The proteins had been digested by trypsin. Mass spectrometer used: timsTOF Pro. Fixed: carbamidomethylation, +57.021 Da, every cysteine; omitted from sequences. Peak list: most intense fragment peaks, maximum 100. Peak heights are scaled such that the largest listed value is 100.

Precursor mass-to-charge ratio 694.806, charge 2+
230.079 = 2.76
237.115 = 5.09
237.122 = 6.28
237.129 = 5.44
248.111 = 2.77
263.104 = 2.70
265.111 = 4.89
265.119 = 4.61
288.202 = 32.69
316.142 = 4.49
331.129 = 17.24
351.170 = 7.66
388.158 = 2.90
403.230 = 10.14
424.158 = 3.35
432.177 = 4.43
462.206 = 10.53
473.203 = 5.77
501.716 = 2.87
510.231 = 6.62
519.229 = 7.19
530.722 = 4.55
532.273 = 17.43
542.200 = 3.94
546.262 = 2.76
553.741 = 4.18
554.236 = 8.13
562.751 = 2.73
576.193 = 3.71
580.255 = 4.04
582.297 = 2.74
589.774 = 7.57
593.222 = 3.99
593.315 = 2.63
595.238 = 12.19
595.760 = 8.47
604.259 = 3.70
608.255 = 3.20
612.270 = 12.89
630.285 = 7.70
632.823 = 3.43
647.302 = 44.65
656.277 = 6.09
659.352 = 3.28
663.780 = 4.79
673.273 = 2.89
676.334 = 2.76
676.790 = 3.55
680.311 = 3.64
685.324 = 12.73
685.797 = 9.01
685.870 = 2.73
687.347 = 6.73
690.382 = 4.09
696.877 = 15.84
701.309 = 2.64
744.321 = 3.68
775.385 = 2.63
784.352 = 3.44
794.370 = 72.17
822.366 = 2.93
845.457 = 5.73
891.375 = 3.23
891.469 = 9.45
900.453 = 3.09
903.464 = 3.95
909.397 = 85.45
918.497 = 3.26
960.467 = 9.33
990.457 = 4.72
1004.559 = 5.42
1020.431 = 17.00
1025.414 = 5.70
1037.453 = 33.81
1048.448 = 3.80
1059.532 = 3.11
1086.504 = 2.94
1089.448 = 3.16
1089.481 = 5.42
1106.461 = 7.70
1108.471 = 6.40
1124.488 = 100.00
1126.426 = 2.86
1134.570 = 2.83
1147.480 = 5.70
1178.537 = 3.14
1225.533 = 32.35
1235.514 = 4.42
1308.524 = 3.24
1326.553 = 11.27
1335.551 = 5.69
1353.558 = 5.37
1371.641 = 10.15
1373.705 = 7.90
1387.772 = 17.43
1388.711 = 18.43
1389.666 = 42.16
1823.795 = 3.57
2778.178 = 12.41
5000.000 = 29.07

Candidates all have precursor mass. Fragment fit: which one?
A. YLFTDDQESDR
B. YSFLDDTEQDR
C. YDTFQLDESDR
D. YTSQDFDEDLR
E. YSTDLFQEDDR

Candidate D: YTSQDFDEDLR.

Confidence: near certain
Interpreted peaks:
* 237.122 = a2+
* 263.104 = DF internal
* 265.119 = b2+
* 288.202 = y2+
* 403.230 = y3+
* 510.231 = y8-H2O++
* 519.229 = y8++
* 532.273 = y4+
* 553.741 = y9-H2O++
* 554.236 = y9-NH3++
* 562.751 = y9++
* 595.238 = b5+
* 647.302 = y5+
* 685.797 = precursor-H2O++
* 794.370 = y6+
* 909.397 = y7+
* 1020.431 = y8-NH3+
* 1037.453 = y8+
* 1124.488 = y9+
* 1225.533 = y10+